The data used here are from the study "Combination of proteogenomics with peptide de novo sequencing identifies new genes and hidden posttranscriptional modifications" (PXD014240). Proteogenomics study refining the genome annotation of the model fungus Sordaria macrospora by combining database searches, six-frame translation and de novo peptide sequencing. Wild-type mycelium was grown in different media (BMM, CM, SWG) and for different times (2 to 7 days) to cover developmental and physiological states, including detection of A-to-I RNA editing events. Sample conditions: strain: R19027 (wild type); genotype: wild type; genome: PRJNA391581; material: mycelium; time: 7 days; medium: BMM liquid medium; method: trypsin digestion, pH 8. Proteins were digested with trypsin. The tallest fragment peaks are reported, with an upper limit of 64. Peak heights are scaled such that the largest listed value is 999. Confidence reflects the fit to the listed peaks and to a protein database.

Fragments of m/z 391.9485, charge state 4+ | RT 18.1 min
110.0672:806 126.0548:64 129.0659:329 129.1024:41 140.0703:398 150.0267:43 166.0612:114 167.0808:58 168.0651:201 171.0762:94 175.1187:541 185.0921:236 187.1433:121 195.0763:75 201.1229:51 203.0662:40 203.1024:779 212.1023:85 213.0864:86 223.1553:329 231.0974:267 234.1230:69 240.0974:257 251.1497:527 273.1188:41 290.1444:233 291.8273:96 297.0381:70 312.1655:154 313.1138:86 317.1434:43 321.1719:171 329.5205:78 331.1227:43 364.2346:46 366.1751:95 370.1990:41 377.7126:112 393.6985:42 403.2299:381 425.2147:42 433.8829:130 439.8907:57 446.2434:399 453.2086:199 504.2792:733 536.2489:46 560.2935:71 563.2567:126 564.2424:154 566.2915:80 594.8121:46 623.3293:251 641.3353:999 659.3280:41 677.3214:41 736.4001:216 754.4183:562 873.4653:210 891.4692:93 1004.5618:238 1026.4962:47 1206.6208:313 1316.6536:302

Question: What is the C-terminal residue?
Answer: R (arginine).

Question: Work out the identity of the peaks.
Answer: 641.3353 y5; 203.1024 a2; 504.2792 y4; 754.4183 y6; 175.1187 y1; 251.1497 internal IH; 446.2434 y7(2+); 403.2299 y3; 223.1553 internal IH-CO; 1206.6208 y10; 231.0974 b2; 623.3293 y5-H2O; 1004.5618 y8; 290.1444 y2; 873.4653 y7-H2O; 453.2086 internal SDIH; 321.1719 y5(2+); 312.1655 y5-H2O(2+); 377.7126 y6(2+); 366.1751 internal DIH; 891.4692 y7; 313.1138 internal QSD-H2O; 213.0864 b2-H2O; 560.2935 y9(2+); 364.2346 internal IHI; 594.8121 y10-H2O(2+); 331.1227 internal QSD; 659.3280 y11-NH3(2+); 273.1188 y2-NH3; 203.0662 internal SD

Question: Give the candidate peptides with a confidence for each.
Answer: TEQSDIHIHTLDR, confident, 99%